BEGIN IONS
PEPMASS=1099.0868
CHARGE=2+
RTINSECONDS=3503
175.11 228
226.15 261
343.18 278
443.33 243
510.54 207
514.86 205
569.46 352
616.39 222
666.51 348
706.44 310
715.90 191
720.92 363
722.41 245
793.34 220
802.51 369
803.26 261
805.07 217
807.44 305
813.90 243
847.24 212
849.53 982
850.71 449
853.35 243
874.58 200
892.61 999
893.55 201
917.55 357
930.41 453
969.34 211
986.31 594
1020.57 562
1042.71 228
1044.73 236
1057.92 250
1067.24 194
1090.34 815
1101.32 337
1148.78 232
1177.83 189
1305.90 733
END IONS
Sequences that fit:
#1 ILSWSYGEIKKPETINYR	99%
Modified residues: none; Calculated monoisotopic mass: 2196.1579 Da; Mass error: +0.5 ppm; Intensity explained: 52%; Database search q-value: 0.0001; Taxon: Methylorubrum extorquens; Neutral mass: 2196.159 Da; Order taken from the database: S3-W4, S5-G7, E8-I9, P12-E13, T14-Y17
Ions assigned:
mz,ion
175.11,y1
569.46,b5-H2O
666.51,y5
722.41,a6
807.44,b7
849.53,y14++
874.58,y7-H2O
892.61,y7
893.55,y7 M+1
986.31,y16++
1020.57,y8
1042.71,y17++
1090.34,parent-H2O++
1148.78,y9
1177.83,b10
1305.90,b11

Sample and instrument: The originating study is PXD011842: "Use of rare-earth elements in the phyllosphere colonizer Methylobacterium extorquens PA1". Organism(s): Methylorubrum extorquens PA1. Sample details: strain: PA1; material: bacterial cells. The digesting enzyme was trypsin. Spectra from Orbitrap Fusion, fragmentation method HCD. Fragment masses are of low resolution, good to about 0.5 m/z.